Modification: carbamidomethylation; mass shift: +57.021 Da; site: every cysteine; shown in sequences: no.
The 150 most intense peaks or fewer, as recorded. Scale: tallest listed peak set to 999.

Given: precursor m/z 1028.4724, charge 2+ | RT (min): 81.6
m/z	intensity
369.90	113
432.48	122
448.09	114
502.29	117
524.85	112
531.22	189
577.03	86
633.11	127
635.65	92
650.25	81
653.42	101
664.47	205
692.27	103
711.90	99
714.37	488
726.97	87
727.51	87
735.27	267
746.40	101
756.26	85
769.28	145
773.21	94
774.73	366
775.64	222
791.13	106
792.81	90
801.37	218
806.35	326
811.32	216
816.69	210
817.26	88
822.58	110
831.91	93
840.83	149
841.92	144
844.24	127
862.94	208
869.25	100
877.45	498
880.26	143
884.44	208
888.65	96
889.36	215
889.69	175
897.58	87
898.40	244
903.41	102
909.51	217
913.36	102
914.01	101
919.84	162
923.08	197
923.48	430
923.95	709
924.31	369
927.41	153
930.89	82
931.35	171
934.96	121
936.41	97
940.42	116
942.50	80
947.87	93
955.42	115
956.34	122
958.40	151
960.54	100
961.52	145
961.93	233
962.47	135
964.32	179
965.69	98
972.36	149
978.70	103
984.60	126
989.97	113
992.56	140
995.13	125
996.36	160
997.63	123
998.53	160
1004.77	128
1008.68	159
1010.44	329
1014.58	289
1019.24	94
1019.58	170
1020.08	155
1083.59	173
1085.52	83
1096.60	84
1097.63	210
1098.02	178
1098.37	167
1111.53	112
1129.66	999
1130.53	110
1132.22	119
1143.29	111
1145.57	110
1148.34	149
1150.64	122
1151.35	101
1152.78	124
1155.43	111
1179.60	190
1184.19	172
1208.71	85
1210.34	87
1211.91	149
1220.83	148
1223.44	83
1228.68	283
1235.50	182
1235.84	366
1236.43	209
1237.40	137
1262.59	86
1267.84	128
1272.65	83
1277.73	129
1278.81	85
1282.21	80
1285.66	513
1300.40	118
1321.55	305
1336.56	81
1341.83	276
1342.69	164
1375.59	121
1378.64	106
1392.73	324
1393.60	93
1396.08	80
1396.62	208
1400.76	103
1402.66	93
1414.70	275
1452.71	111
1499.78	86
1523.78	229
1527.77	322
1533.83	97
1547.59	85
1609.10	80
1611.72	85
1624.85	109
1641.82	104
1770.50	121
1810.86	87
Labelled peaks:
432.48: y(4)
664.47: y(6) +MT
735.27: y(7) +A
806.35: y(8) +A
877.45: y(9) +A
1014.58: y(10) +H
1129.66: y(11) +N(+0.98)
1228.68: y(12) +V
1285.66: y(13) +G
1414.70: y(14) +E
927.41: b(8)
1179.60: b(10) +N(+0.98)H
1321.55: b(12) +AA
1392.73: b(13) +A
1523.78: b(14) +M
1624.85: b(15) +T
1810.86: b(17) +GE
909.51: b(8)-18
1375.59: b(13)-17
1019.58: parent-18(2+)
1130.53: y(11)+i
1393.60: b(13)+i
Candidate: FLYSMEGVN(+0.98)HAAAMTGEVK, 98%
Mods: deamidation on N9
Calculated mass: 2054.9441 Da
Error: -6.8 ppm
Cleavages seen: 12 of 18
Protein's organism: Prymnesium parvum
Precursor neutral mass: 2054.930 Da

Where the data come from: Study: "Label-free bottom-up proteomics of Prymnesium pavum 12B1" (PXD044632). Derived from Prymnesium parvum. The sample: strain: 12B1; material: lyophilized cell pellet; extract: tryptic peptides (urea/SDS lysate). Enzymatic digestion was performed using trypsin. Instrument: Orbitrap Fusion (fragmentation by CID). Low-resolution MS/MS; allow 0.5 m/z on fragment masses.